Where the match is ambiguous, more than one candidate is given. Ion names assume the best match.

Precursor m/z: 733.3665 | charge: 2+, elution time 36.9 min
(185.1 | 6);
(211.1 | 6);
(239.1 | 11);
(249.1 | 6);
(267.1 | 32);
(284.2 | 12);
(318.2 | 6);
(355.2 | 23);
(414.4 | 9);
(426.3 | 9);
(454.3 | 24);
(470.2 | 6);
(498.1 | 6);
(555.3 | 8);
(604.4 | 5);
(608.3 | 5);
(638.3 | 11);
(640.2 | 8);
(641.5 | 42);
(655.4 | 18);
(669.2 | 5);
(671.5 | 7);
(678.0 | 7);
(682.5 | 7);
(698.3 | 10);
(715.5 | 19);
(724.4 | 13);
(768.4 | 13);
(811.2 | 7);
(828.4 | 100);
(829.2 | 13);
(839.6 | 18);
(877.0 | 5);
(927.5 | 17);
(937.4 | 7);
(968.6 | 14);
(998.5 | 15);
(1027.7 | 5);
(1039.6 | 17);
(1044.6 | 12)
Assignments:
y4	414.4
y7 +GAI	655.4
y8 +L	768.4
y9 +A	839.6
y10 +E	968.6
y11 +A	1039.6
b2 +HE	267.1
b4 +C(cam)A	498.1
b6 +EA	698.3
b2-H2O	249.1
a2	239.1
a4	470.2
prec-H2O++	724.4
Hits:
1. HEC(cam)AEALGAIARPA, 0.99
Modifications: carbamidomethylation on C3 | Matched intensity: 31% | Specificity: one end was not made by the enzyme | Stretches of unproven order: H1-E2, G8-I10, A11-A14

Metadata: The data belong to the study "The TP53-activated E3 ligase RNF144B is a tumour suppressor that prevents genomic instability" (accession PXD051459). The origin of the sample is Mus musculus. Conditions of this sample: material: oncogene-expressing (E1A, HRas G12V) mouse embryonic fibroblasts; genotype: Rnf144b knockdown (shRNA); medium: DMEM with 10% FBS. The protease used was trypsin. Instrument: Orbitrap Eclipse, HCD. Fragment tolerance: 0.5 m/z.